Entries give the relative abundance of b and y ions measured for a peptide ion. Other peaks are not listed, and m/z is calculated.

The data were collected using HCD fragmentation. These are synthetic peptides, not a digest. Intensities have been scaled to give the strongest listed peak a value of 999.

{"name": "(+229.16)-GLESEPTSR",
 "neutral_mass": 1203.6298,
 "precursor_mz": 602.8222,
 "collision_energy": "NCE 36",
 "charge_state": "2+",
 "mz_array": [175.12, 262.15, 287.19, 400.28, 460.25, 529.32, 589.29, 616.35, 676.33, 745.39, 805.37, 842.45, 918.45, 943.49],
 "intensity_array": [270, 50, 100, 120, 769, 290, 40, 200, 190, 999, 90, 30, 80, 100],
 "ion": ["y1+", "y2+", "b1+", "b2+", "y4+", "b3+", "y5+", "b4+", "y6+", "b5+", "y7+", "b6+", "y8+", "b7+"]}

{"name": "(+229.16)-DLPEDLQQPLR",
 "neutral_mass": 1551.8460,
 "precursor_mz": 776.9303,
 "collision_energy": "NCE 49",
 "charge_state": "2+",
 "mz_array": [175.12, 288.20, 345.20, 385.26, 458.28, 513.31, 555.33, 641.37, 684.38, 754.46, 799.40, 869.48, 912.49, 1040.55, 1095.58, 1208.66],
 "intensity_array": [270, 10, 999, 120, 290, 20, 20, 20, 50, 150, 350, 30, 30, 10, 30, 20],
 "ion": ["y1+", "y2+", "b1+", "y3+", "b2+", "y4+", "b3+", "y5+", "b4+", "y6+", "b5+", "y7+", "b6+", "b7+", "y9+", "y10+"]}

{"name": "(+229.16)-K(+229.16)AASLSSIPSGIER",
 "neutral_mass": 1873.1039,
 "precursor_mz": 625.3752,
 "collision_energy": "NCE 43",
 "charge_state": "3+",
 "mz_array": [175.12, 294.22, 304.16, 329.68, 329.74, 365.25, 408.77, 417.25, 465.31, 474.27, 508.83, 552.34, 561.30, 587.43, 608.89, 658.35, 658.47, 729.50, 771.44, 816.53, 850.50, 858.47, 929.62, 945.50, 1016.65, 1058.58, 1103.68, 1145.62, 1287.69],
 "intensity_array": [999, 240, 110, 80, 340, 589, 889, 30, 360, 140, 639, 440, 230, 130, 50, 649, 60, 60, 50, 80, 10, 90, 40, 110, 40, 20, 50, 40, 30],
 "ion": ["y1+", "b1++", "y2+", "y6++", "b2++", "b3++", "b4++", "y3+", "b5++", "y4+", "b6++", "b7++", "y5+", "b1+", "b8++", "y6+", "b2+", "b3+", "y7+", "b4+", "b13++", "y8+", "b5+", "y9+", "b6+", "y10+", "b7+", "y11+", "y13+"]}

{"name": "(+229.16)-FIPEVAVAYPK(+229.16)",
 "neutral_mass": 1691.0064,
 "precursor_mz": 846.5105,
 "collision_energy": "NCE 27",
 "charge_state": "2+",
 "mz_array": [376.28, 377.24, 473.33, 490.32, 601.85, 636.39, 658.39, 707.43, 716.42, 806.50, 815.49, 877.53, 886.52, 976.60, 985.59, 1056.63, 1105.65, 1202.70, 1219.69, 1315.78],
 "intensity_array": [30, 310, 679, 999, 20, 180, 20, 180, 70, 90, 130, 120, 100, 50, 100, 120, 10, 420, 130, 40],
 "ion": ["y1+", "b1+", "y2+", "b2+", "y9++", "y3+", "y10++", "y4+", "b4+", "y5+", "b5+", "y6+", "b6+", "y7+", "b7+", "b8+", "y8+", "y9+", "b9+", "y10+"]}

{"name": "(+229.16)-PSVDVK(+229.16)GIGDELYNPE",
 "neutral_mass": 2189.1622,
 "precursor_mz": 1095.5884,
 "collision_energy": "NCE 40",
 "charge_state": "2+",
 "mz_array": [148.06, 245.11, 327.22, 359.16, 414.26, 513.32, 627.89, 628.35, 656.41, 713.92, 727.42, 778.44, 834.98, 916.51, 973.54, 1084.68, 1141.70, 1254.78, 1426.83, 1555.87],
 "intensity_array": [20, 859, 10, 40, 240, 130, 150, 849, 60, 999, 160, 629, 170, 40, 40, 70, 50, 20, 40, 10],
 "ion": ["y1+", "y2+", "b1+", "y3+", "b2+", "b3+", "b8++", "b4+", "b9++", "b10++", "b5+", "b11++", "b12++", "b13++", "b14++", "b6+", "b7+", "b8+", "b10+", "b11+"]}

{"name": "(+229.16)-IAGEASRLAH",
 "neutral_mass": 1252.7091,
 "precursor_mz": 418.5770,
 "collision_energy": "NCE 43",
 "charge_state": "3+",
 "mz_array": [156.08, 227.11, 340.20, 343.25, 414.29, 457.77, 471.31, 514.31, 583.33, 600.36, 654.37, 671.39, 758.42, 783.41, 840.43, 911.47, 914.53],
 "intensity_array": [999, 190, 50, 290, 200, 200, 290, 30, 60, 220, 70, 90, 50, 20, 40, 50, 30],
 "ion": ["y1+", "y2+", "y3+", "b1+", "b2+", "b7++", "b3+", "b8++", "y5+", "b4+", "y6+", "b5+", "b6+", "y7+", "y8+", "y9+", "b7+"]}

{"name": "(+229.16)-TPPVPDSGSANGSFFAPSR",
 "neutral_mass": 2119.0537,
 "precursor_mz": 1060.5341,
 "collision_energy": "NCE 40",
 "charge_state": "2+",
 "mz_array": [175.12, 331.22, 359.20, 430.24, 577.31, 624.39, 724.38, 748.84, 811.41, 868.43, 982.47, 1053.51, 1140.54, 1197.56, 1284.60, 1399.62, 1496.68, 1595.74, 1692.80, 1789.85],
 "intensity_array": [679, 969, 460, 210, 130, 220, 120, 80, 50, 200, 130, 160, 100, 160, 999, 140, 699, 70, 110, 220],
 "ion": ["y1+", "b1+", "y3+", "y4+", "y5+", "b4+", "y6+", "y15++", "y7+", "y8+", "y9+", "y10+", "y11+", "y12+", "y13+", "y14+", "y15+", "y16+", "y17+", "y18+"]}

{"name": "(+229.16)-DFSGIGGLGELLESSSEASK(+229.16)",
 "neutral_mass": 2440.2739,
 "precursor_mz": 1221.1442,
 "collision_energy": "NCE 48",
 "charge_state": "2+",
 "mz_array": [345.20, 376.28, 463.31, 492.27, 534.34, 579.30, 636.32, 663.39, 749.40, 750.42, 806.42, 837.45, 863.45, 924.48, 976.53, 1033.55, 1053.53, 1162.59, 1275.68],
 "intensity_array": [999, 180, 140, 240, 100, 260, 420, 30, 110, 40, 110, 20, 150, 20, 40, 40, 10, 50, 10],
 "ion": ["b1+", "y1+", "y2+", "b2+", "y3+", "b3+", "b4+", "y4+", "b5+", "y5+", "b6+", "y6+", "b7+", "y7+", "b8+", "b9+", "y8+", "b10+", "b11+"]}

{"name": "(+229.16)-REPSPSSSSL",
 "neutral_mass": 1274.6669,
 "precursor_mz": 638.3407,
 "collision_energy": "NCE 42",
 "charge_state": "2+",
 "mz_array": [132.10, 219.13, 306.17, 386.27, 398.73, 442.25, 485.76, 529.28, 572.79, 577.28, 612.37, 699.40, 761.37, 883.48, 970.52, 1057.55, 1144.58],
 "intensity_array": [579, 999, 100, 549, 110, 539, 679, 569, 490, 360, 30, 270, 110, 130, 110, 50, 50],
 "ion": ["y1+", "y2+", "y3+", "b1+", "b5++", "b6++", "b7++", "b8++", "b9++", "y6+", "b3+", "b4+", "y8+", "b6+", "b7+", "b8+", "b9+"]}

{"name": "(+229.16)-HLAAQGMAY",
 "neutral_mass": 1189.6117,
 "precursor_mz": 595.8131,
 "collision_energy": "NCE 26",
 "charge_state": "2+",
 "mz_array": [182.08, 253.12, 311.70, 367.23, 375.73, 404.24, 469.76, 480.31, 505.28, 551.35, 569.24, 622.39, 750.45, 807.47, 938.51, 1009.55],
 "intensity_array": [80, 130, 10, 30, 90, 999, 180, 30, 170, 80, 10, 100, 110, 200, 130, 40],
 "ion": ["y1+", "y2+", "b4++", "b1+", "b5++", "b6++", "b7++", "b2+", "b8++", "b3+", "y5+", "b4+", "b5+", "b6+", "b7+", "b8+"]}